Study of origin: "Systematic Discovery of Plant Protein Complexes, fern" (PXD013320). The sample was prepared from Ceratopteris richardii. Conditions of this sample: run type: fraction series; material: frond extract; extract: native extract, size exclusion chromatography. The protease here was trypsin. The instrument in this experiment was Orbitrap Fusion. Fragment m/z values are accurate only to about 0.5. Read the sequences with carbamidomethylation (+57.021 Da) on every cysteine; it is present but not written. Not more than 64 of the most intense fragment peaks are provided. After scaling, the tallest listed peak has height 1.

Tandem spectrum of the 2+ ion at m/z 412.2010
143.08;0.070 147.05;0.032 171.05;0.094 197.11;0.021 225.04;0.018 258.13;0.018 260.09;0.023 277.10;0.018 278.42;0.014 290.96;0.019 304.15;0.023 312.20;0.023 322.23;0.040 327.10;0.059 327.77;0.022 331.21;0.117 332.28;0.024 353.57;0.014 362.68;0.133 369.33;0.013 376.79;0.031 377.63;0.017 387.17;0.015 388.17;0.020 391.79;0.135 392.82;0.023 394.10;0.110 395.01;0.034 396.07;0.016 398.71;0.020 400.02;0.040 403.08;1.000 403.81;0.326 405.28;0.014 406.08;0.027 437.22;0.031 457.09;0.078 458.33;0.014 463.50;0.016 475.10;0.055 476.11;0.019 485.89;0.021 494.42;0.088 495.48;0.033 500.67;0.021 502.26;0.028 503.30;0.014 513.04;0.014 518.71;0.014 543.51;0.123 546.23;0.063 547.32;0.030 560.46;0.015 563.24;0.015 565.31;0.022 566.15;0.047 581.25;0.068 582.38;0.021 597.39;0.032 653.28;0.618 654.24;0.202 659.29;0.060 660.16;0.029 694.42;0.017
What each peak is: 322.23 [y2]; 437.22 [y3]; 566.15 [y4]; 653.28 [y5]; 171.05 [b2]; 502.26 [b5]; 304.15 [y2-H2O]; 143.08 [a2]; 403.08 [prec-H2O 2+]; 654.24 [y5 isotope]
Peptide matches:
#1 GISEDFR (75%)